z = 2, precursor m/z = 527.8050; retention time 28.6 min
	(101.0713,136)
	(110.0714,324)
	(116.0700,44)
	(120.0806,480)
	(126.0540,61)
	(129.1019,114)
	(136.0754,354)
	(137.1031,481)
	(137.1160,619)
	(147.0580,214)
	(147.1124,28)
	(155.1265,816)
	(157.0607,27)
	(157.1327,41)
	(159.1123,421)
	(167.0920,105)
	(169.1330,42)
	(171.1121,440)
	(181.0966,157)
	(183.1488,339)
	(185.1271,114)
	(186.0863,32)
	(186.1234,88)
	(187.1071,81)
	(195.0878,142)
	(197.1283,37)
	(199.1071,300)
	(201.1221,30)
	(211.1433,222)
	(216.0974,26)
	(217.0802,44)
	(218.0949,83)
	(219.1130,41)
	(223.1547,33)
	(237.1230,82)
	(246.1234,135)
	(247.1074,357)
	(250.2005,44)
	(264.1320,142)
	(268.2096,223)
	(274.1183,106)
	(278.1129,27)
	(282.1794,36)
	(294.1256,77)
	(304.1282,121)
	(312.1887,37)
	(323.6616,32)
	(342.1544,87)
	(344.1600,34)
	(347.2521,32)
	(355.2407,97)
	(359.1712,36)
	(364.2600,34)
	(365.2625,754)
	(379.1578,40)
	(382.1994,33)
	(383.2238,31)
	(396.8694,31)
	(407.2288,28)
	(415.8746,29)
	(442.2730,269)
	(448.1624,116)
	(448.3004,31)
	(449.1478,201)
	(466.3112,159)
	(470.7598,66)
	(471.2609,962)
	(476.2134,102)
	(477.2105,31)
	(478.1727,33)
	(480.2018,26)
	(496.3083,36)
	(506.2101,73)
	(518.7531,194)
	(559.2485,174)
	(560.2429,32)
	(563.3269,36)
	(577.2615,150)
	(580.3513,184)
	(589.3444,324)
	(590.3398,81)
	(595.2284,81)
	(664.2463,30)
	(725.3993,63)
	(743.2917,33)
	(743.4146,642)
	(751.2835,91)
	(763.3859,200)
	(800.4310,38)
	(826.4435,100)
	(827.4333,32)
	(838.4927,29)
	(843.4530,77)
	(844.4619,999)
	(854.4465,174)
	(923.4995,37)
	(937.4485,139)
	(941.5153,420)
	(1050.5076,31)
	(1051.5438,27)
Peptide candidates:
  IPTYNTPLK[+8.0142] (confidence 99%)
PTMs: a heavy SILAC label on K9 | Theoretical neutral mass: 1053.5950 Da | Mass error: +0.4 ppm | Share of listed intensity explained: 53% | Bonds covered: 8 of 8 | Measured neutral mass: 1053.595 Da | Order not fixed by the main ion series: none
Peak labels: 136.0754 [immonium Y], 137.1160 [y1-H2O], 155.1265 [y1], 171.1121 [int PT-CO], 181.0966 [int PT-H2O], 183.1488 [a2], 199.1071 [int PT], 211.1433 [b2], 216.0974 [int NT], 250.2005 [y2-H2O], 268.2096 [y2], 278.1129 [int YN], 312.1887 [b3], 347.2521 [y3-H2O], 365.2625 [y3], 379.1578 [int TYN], 448.3004 [y4-H2O], 466.3112 [y4], 471.2609 [y8²⁺], 476.2134 [int PTYN], 563.3269 [y5-NH3], 577.2615 [int PTYNT], 580.3513 [y5], 725.3993 [y6-H2O], 743.4146 [y6], 826.4435 [y7-H2O], 827.4333 [y7-NH3], 844.4619 [y7], 923.4995 [y8-H2O], 941.5153 [y8]

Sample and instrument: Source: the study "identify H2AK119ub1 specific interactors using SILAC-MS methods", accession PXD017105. This sample is of Homo sapiens origin. Sample conditions: strain: HEK293T; material: nuclear extract pull-down; extract: mononucleosome pull-down, in-gel digest; bait: H2AK119ub1 mononucleosome and unmodified H2A mononucleosome mixed. The digest was prepared with trypsin. Instrument used: Q Exactive. Fragmentation used: HCD.